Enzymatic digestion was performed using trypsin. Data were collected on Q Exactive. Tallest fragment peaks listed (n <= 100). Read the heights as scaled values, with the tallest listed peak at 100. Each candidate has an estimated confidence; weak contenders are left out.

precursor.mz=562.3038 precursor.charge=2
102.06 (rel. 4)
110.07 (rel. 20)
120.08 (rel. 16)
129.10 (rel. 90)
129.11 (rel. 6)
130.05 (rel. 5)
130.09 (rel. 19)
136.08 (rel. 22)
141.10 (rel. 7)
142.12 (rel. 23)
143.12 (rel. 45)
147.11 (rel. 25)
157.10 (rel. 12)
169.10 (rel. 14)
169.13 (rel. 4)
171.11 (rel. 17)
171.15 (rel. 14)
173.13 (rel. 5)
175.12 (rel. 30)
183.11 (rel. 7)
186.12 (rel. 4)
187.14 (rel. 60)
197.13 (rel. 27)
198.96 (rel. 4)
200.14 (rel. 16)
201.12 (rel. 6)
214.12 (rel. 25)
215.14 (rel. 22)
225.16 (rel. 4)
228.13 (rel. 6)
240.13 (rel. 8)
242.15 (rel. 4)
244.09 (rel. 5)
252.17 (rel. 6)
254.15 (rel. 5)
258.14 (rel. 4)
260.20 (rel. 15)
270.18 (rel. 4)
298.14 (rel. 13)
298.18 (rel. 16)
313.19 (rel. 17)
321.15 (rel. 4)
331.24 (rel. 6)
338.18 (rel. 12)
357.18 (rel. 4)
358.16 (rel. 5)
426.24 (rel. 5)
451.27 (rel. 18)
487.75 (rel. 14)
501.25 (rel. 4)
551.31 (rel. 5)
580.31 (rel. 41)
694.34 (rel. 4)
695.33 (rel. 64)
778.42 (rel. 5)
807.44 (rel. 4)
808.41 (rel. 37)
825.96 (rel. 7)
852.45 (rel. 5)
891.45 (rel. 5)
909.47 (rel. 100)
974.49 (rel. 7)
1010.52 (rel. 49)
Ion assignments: Imm-E at 102.06; Imm-R at 129.11; Imm-Y at 136.08; y1+ at 175.12; a2+ at 187.14; b2-H2O+ at 197.13; b2+ at 215.14; b3-H2O+ at 298.18; y2-NH3+ at 321.15; y2+ at 338.18; internal LDE at 358.16; y3+ at 451.27; y4+ at 580.31; y5+ at 695.33; y6+ at 808.41; y7-H2O+ at 891.45; y7+ at 909.47; y8+ at 1010.52
Assignment: ITTLDELYR
Conf.: 99%
Not ruled out: none close
Precursor error: +0.9 ppm
Share of listed intensity explained: 49%
Precursor neutral mass: 1122.593 Da